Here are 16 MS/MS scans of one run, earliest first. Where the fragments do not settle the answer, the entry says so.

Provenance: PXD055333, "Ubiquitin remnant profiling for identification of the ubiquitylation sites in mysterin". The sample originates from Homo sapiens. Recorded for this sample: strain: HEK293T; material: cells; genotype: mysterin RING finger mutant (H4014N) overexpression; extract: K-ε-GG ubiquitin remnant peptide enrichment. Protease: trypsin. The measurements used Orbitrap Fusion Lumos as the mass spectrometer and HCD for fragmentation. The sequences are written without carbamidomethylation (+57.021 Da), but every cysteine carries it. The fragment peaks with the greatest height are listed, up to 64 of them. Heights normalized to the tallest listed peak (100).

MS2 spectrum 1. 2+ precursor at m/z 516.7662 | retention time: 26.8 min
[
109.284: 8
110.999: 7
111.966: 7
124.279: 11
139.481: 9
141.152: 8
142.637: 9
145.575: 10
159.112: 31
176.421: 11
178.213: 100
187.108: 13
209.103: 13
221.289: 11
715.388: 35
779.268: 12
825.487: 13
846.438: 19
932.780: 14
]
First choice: SVMGPK(+114.04)GSR [90%]
Ion assignments:
[
109.284: 8 (?)
110.999: 7 (?)
111.966: 7 (?)
124.279: 11 (?)
139.481: 9 (?)
141.152: 8 (?)
142.637: 9 (?)
145.575: 10 (?)
159.112: 31 (a2)
176.421: 11 (?)
178.213: 100 (?)
187.108: 13 (b2)
209.103: 13 (?)
221.289: 11 (?)
715.388: 35 (y6)
779.268: 12 (?)
825.487: 13 (?)
846.438: 19 (y7)
932.780: 14 (?)
]

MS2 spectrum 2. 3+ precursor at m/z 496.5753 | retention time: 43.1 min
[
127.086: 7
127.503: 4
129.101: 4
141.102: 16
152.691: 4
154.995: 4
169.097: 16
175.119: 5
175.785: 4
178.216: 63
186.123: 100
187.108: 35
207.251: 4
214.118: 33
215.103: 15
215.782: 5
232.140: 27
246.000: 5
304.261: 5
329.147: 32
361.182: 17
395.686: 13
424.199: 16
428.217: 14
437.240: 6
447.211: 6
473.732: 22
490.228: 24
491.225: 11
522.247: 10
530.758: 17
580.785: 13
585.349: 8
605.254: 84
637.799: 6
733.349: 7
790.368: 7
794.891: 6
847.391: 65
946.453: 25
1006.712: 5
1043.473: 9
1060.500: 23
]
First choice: NVDVNVK(+114.04)DEEGR [99%]
Ion assignments:
[
127.086: 7 (?)
127.503: 4 (?)
129.101: 4 (?)
141.102: 16 (?)
152.691: 4 (?)
154.995: 4 (?)
169.097: 16 (?)
175.119: 5 (y1)
175.785: 4 (?)
178.216: 63 (?)
186.123: 100 (a2)
187.108: 35 (internal VD-CO)
207.251: 4 (?)
214.118: 33 (b2)
215.103: 15 (internal VD)
215.782: 5 (?)
232.140: 27 (y2)
246.000: 5 (?)
304.261: 5 (?)
329.147: 32 (b3)
361.182: 17 (y3)
395.686: 13 (?)
424.199: 16 (y6++)
428.217: 14 (b4)
437.240: 6 (?)
447.211: 6 (?)
473.732: 22 (y7++)
490.228: 24 (y4)
491.225: 11 (?)
522.247: 10 (?)
530.758: 17 (y8++)
580.785: 13 (?)
585.349: 8 (?)
605.254: 84 (y5)
637.799: 6 (y10++)
733.349: 7 (?)
790.368: 7 (?)
794.891: 6 (?)
847.391: 65 (y6)
946.453: 25 (y7)
1006.712: 5 (?)
1043.473: 9 (y8-NH3)
1060.500: 23 (y8)
]

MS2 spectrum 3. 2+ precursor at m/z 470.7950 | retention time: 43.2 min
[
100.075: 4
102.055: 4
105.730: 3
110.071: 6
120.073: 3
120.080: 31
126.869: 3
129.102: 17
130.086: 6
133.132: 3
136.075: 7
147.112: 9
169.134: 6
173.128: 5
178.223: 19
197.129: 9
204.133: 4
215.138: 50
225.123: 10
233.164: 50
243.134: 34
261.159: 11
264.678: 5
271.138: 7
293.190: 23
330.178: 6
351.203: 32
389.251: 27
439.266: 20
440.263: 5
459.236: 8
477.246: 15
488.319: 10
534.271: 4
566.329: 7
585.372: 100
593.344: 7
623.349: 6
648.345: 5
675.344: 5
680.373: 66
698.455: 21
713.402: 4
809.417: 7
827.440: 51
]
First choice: ELLPVK(+114.04)K [99%]
Ion assignments:
[
100.075: 4 (?)
102.055: 4 (a1)
105.730: 3 (?)
110.071: 6 (?)
120.073: 3 (?)
120.080: 31 (?)
126.869: 3 (?)
129.102: 17 (y1-H2O)
130.086: 6 (y1-NH3)
133.132: 3 (?)
136.075: 7 (?)
147.112: 9 (y1)
169.134: 6 (?)
173.128: 5 (?)
178.223: 19 (?)
197.129: 9 (?)
204.133: 4 (?)
215.138: 50 (a2)
225.123: 10 (b2-H2O)
233.164: 50 (?)
243.134: 34 (b2)
261.159: 11 (?)
264.678: 5 (?)
271.138: 7 (?)
293.190: 23 (y4++)
330.178: 6 (?)
351.203: 32 (?)
389.251: 27 (y2)
439.266: 20 (internal PVK(+114.04))
440.263: 5 (?)
459.236: 8 (?)
477.246: 15 (?)
488.319: 10 (y3)
534.271: 4 (?)
566.329: 7 (?)
585.372: 100 (y4)
593.344: 7 (?)
623.349: 6 (?)
648.345: 5 (?)
675.344: 5 (?)
680.373: 66 (?)
698.455: 21 (y5)
713.402: 4 (?)
809.417: 7 (?)
827.440: 51 (?)
]

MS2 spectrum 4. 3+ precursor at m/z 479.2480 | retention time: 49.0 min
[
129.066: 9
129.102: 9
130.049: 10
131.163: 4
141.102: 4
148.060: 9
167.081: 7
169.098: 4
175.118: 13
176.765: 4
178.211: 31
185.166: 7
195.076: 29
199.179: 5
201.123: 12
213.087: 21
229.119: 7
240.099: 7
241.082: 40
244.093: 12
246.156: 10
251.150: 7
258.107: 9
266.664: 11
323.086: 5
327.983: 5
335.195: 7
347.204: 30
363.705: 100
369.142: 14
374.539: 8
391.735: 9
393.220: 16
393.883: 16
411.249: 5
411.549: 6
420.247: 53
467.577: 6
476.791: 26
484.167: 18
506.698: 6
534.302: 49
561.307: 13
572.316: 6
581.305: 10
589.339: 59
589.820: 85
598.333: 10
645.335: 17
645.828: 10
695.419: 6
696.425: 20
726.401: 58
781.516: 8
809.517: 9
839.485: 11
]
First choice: (-17.03)-QEQDLLHK(+114.04)TAR [99%]
Ion assignments:
[
129.066: 9 (?)
129.102: 9 (?)
130.049: 10 (?)
131.163: 4 (?)
141.102: 4 (?)
148.060: 9 (?)
167.081: 7 (?)
169.098: 4 (?)
175.118: 13 (y1)
176.765: 4 (?)
178.211: 31 (?)
185.166: 7 (?)
195.076: 29 (?)
199.179: 5 (?)
201.123: 12 (internal DL-CO)
213.087: 21 (a2)
229.119: 7 (internal DL)
240.099: 7 (internal EQ-H2O)
241.082: 40 (b2)
244.093: 12 (internal QD)
246.156: 10 (y2)
251.150: 7 (internal LH)
258.107: 9 (internal EQ)
266.664: 11 (?)
323.086: 5 (?)
327.983: 5 (?)
335.195: 7 (?)
347.204: 30 (y3)
363.705: 100 (y5++)
369.142: 14 (b3)
374.539: 8 (?)
391.735: 9 (?)
393.220: 16 (?)
393.883: 16 (?)
411.249: 5 (?)
411.549: 6 (?)
420.247: 53 (y6++)
467.577: 6 (?)
476.791: 26 (y7++)
484.167: 18 (b4)
506.698: 6 (?)
534.302: 49 (y8++)
561.307: 13 (?)
572.316: 6 (y4-NH3)
581.305: 10 (?)
589.339: 59 (y4)
589.820: 85 (y9-NH3++)
598.333: 10 (y9++)
645.335: 17 (?)
645.828: 10 (?)
695.419: 6 (?)
696.425: 20 (?)
726.401: 58 (y5)
781.516: 8 (?)
809.517: 9 (?)
839.485: 11 (y6)
]

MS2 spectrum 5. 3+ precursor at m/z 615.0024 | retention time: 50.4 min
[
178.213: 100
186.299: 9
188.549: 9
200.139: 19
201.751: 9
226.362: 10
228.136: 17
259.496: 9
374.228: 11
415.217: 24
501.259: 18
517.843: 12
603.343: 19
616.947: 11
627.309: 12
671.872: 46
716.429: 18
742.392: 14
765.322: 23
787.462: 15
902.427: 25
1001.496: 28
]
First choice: TANTLPSK(+114.04)EAITVQQK [90%]
Ion assignments:
[
178.213: 100 (?)
186.299: 9 (?)
188.549: 9 (?)
200.139: 19 (?)
201.751: 9 (?)
226.362: 10 (?)
228.136: 17 (?)
259.496: 9 (?)
374.228: 11 (?)
415.217: 24 (internal EAIT)
501.259: 18 (b5)
517.843: 12 (?)
603.343: 19 (y5)
616.947: 11 (?)
627.309: 12 (internal PSK(+114.04)EA)
671.872: 46 (y11++)
716.429: 18 (y6)
742.392: 14 (?)
765.322: 23 (?)
787.462: 15 (y7)
902.427: 25 (?)
1001.496: 28 (?)
]

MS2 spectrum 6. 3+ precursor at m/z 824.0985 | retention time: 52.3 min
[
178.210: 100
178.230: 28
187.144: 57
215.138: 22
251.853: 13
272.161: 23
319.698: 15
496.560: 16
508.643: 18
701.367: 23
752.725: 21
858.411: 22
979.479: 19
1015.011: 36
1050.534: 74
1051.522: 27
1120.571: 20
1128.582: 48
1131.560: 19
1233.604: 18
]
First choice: TIGVAAK(+114.04)NQQITHANNTVSNFK [90%]
Ion assignments:
[
178.210: 100 (?)
178.230: 28 (?)
187.144: 57 (a2)
215.138: 22 (b2)
251.853: 13 (?)
272.161: 23 (b3)
319.698: 15 (?)
496.560: 16 (?)
508.643: 18 (?)
701.367: 23 (?)
752.725: 21 (y20+++)
858.411: 22 (y15++)
979.479: 19 (y16++)
1015.011: 36 (y17++)
1050.534: 74 (y18++)
1051.522: 27 (?)
1120.571: 20 (?)
1128.582: 48 (y20++)
1131.560: 19 (y10)
1233.604: 18 (?)
]

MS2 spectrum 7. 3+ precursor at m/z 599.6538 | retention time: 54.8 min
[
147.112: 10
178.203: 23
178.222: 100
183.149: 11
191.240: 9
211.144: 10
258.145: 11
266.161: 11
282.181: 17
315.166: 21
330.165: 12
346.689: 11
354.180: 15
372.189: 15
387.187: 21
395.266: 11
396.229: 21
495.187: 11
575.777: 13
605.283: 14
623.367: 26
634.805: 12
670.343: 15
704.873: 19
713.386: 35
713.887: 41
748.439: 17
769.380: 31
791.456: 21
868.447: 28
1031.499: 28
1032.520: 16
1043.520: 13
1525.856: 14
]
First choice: EK(+114.04)PLALYVFSHNHK [90%]
Ion assignments:
[
147.112: 10 (y1)
178.203: 23 (?)
178.222: 100 (?)
183.149: 11 (?)
191.240: 9 (?)
211.144: 10 (?)
258.145: 11 (?)
266.161: 11 (y2-H2O)
282.181: 17 (internal PLA)
315.166: 21 (?)
330.165: 12 (?)
346.689: 11 (?)
354.180: 15 (b2-H2O)
372.189: 15 (b2)
387.187: 21 (?)
395.266: 11 (internal PLAL)
396.229: 21 (?)
495.187: 11 (?)
575.777: 13 (?)
605.283: 14 (y5-NH3)
623.367: 26 (?)
634.805: 12 (?)
670.343: 15 (?)
704.873: 19 (y12-NH3++)
713.386: 35 (y12++)
713.887: 41 (y12++ isotope)
748.439: 17 (b6-H2O)
769.380: 31 (y6)
791.456: 21 (?)
868.447: 28 (y7)
1031.499: 28 (y8)
1032.520: 16 (?)
1043.520: 13 (?)
1525.856: 14 (?)
]

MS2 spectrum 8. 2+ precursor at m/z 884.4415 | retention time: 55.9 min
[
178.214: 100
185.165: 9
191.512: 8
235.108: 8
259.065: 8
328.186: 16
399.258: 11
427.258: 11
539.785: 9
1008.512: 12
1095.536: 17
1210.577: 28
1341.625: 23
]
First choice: IVDVMDSSQQK(+114.04)TFR [90%]
Ion assignments:
[
178.214: 100 (?)
185.165: 9 (a2)
191.512: 8 (?)
235.108: 8 (?)
259.065: 8 (?)
328.186: 16 (b3)
399.258: 11 (a4)
427.258: 11 (b4)
539.785: 9 (?)
1008.512: 12 (y7)
1095.536: 17 (y8)
1210.577: 28 (y9)
1341.625: 23 (y10)
]

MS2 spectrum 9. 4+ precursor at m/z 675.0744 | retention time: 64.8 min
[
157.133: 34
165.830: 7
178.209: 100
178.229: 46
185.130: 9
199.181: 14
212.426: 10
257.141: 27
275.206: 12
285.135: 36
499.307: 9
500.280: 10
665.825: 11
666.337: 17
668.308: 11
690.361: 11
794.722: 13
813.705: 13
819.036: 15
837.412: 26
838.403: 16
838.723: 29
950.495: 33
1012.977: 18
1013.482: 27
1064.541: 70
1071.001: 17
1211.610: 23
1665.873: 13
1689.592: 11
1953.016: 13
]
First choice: AIMK(+114.04)DPDDHTVCHLLFANQTEK [60%]
Ion assignments:
[
157.133: 34 (a2)
165.830: 7 (?)
178.209: 100 (?)
178.229: 46 (?)
185.130: 9 (b2)
199.181: 14 (?)
212.426: 10 (?)
257.141: 27 (?)
275.206: 12 (?)
285.135: 36 (?)
499.307: 9 (?)
500.280: 10 (?)
665.825: 11 (?)
666.337: 17 (?)
668.308: 11 (?)
690.361: 11 (?)
794.722: 13 (y19+++)
813.705: 13 (?)
819.036: 15 (?)
837.412: 26 (y7)
838.403: 16 (y20+++)
838.723: 29 (?)
950.495: 33 (y8)
1012.977: 18 (y17++)
1013.482: 27 (y17++ isotope)
1064.541: 70 (?)
1071.001: 17 (?)
1211.610: 23 (?)
1665.873: 13 (?)
1689.592: 11 (?)
1953.016: 13 (?)
]

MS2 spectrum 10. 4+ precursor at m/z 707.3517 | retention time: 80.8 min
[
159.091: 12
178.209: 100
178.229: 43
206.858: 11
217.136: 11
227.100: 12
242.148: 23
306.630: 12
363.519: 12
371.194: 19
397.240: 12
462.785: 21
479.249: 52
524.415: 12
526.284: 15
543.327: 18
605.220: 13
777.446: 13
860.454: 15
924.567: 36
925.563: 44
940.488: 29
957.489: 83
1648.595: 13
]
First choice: IQEMTK(+114.04)LGHELMLCAPDDQELLK [60%]
Ion assignments:
[
159.091: 12 (?)
178.209: 100 (?)
178.229: 43 (?)
206.858: 11 (?)
217.136: 11 (?)
227.100: 12 (?)
242.148: 23 (b2)
306.630: 12 (?)
363.519: 12 (?)
371.194: 19 (b3)
397.240: 12 (?)
462.785: 21 (?)
479.249: 52 (y8++)
524.415: 12 (?)
526.284: 15 (?)
543.327: 18 (?)
605.220: 13 (?)
777.446: 13 (?)
860.454: 15 (?)
924.567: 36 (?)
925.563: 44 (?)
940.488: 29 (b7-H2O)
957.489: 83 (y8)
1648.595: 13 (?)
]

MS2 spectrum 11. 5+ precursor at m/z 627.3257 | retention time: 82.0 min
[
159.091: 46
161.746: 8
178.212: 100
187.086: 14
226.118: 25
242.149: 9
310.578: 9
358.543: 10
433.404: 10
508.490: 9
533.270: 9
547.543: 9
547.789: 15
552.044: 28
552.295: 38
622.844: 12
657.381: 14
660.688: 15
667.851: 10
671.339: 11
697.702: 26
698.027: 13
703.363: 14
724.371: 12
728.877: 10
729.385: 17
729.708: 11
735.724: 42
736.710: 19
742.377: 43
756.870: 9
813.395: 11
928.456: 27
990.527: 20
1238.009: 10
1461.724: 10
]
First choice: K(+114.04)EGLEAWPQLLQLLQHSTHSPHSPER [90%]
Ion assignments:
[
159.091: 46 (imm W)
161.746: 8 (?)
178.212: 100 (?)
187.086: 14 (?)
226.118: 25 (?)
242.149: 9 (?)
310.578: 9 (?)
358.543: 10 (?)
433.404: 10 (?)
508.490: 9 (?)
533.270: 9 (?)
547.543: 9 (?)
547.789: 15 (?)
552.044: 28 (?)
552.295: 38 (?)
622.844: 12 (?)
657.381: 14 (?)
660.688: 15 (y17+++)
667.851: 10 (?)
671.339: 11 (b5)
697.702: 26 (?)
698.027: 13 (?)
703.363: 14 (?)
724.371: 12 (b6-H2O)
728.877: 10 (?)
729.385: 17 (?)
729.708: 11 (?)
735.724: 42 (y19+++)
736.710: 19 (?)
742.377: 43 (b6)
756.870: 9 (y13++)
813.395: 11 (?)
928.456: 27 (b7)
990.527: 20 (y17++)
1238.009: 10 (?)
1461.724: 10 (?)
]

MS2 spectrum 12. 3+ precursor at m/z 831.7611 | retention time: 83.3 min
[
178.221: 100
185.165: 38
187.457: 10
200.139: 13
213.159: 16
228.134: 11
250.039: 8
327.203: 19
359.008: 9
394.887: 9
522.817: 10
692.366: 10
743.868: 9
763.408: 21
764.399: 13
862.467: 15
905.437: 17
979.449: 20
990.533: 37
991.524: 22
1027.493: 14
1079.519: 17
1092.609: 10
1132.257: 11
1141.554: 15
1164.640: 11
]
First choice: VINLNDNTFTEK(+114.04)GAVAMAETLK [90%]
Ion assignments:
[
178.221: 100 (?)
185.165: 38 (a2)
187.457: 10 (?)
200.139: 13 (?)
213.159: 16 (b2)
228.134: 11 (internal GAV)
250.039: 8 (?)
327.203: 19 (b3)
359.008: 9 (?)
394.887: 9 (?)
522.817: 10 (?)
692.366: 10 (y6)
743.868: 9 (b12-NH3++)
763.408: 21 (y7)
764.399: 13 (?)
862.467: 15 (y8)
905.437: 17 (?)
979.449: 20 (?)
990.533: 37 (y10)
991.524: 22 (?)
1027.493: 14 (y18++)
1079.519: 17 (?)
1092.609: 10 (?)
1132.257: 11 (?)
1141.554: 15 (?)
1164.640: 11 (?)
]

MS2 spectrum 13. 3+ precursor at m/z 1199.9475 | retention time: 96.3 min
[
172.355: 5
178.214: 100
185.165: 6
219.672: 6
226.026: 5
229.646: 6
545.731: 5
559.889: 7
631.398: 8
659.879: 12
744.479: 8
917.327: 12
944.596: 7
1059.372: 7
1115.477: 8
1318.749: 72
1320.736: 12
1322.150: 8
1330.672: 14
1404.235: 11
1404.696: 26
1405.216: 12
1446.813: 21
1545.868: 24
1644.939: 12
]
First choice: LVQTYSVFPNQDEMSDVVVQPYNSLLTLK(+114.04)R [90%]
Ion assignments:
[
172.355: 5 (?)
178.214: 100 (?)
185.165: 6 (a2)
219.672: 6 (?)
226.026: 5 (?)
229.646: 6 (?)
545.731: 5 (?)
559.889: 7 (?)
631.398: 8 (y4)
659.879: 12 (y10++)
744.479: 8 (y5)
917.327: 12 (?)
944.596: 7 (y7)
1059.372: 7 (?)
1115.477: 8 (?)
1318.749: 72 (y10)
1320.736: 12 (?)
1322.150: 8 (y22-NH3++)
1330.672: 14 (y22++)
1404.235: 11 (?)
1404.696: 26 (?)
1405.216: 12 (?)
1446.813: 21 (y11)
1545.868: 24 (y12)
1644.939: 12 (y13)
]

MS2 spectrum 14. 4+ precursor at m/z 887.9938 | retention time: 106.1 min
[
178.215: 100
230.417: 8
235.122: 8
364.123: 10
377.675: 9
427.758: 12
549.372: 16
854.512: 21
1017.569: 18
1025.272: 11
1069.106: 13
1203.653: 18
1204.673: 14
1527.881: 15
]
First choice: M(+15.99)TDLTSSIPKPLLPVGNK(+114.04)PLIWYPLNLLER [35%] or M(+15.99)TDLTSSIPK(+114.04)PLLPVGNKPLIWYPLNLLER [20%]
Ion assignments (first sequence):
[
178.215: 100 (?)
230.417: 8 (?)
235.122: 8 (?)
364.123: 10 (b3)
377.675: 9 (?)
427.758: 12 (y7++)
549.372: 16 (internal PKPLL)
854.512: 21 (y7)
1017.569: 18 (y8)
1025.272: 11 (?)
1069.106: 13 (?)
1203.653: 18 (y9)
1204.673: 14 (?)
1527.881: 15 (y26-H2O++)
]

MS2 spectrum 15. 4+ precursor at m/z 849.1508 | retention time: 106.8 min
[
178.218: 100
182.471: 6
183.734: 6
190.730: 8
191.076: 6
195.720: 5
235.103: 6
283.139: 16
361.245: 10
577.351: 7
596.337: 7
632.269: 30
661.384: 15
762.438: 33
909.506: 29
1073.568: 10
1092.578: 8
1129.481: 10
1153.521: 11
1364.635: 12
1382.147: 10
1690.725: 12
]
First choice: FSDPGQPMSFVLEFHFEPNDYFTNSVLTK [60%]
Ion assignments:
[
178.218: 100 (?)
182.471: 6 (?)
183.734: 6 (?)
190.730: 8 (?)
191.076: 6 (?)
195.720: 5 (?)
235.103: 6 (?)
283.139: 16 (internal PGQ)
361.245: 10 (y3)
577.351: 7 (?)
596.337: 7 (?)
632.269: 30 (b6)
661.384: 15 (y6)
762.438: 33 (y7)
909.506: 29 (y8)
1073.568: 10 (?)
1092.578: 8 (?)
1129.481: 10 (?)
1153.521: 11 (?)
1364.635: 12 (?)
1382.147: 10 (?)
1690.725: 12 (?)
]

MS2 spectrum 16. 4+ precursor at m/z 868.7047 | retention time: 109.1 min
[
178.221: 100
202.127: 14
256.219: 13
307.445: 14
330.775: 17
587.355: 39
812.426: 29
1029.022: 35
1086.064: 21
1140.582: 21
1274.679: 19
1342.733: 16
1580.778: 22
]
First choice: GRDLEQILSQYITFVKPAFEEFCLPTK(+114.04)K [55%]
Ion assignments:
[
178.221: 100 (?)
202.127: 14 (?)
256.219: 13 (?)
307.445: 14 (?)
330.775: 17 (?)
587.355: 39 (y4)
812.426: 29 (b7)
1029.022: 35 (?)
1086.064: 21 (?)
1140.582: 21 (b10)
1274.679: 19 (?)
1342.733: 16 (?)
1580.778: 22 (y12)
]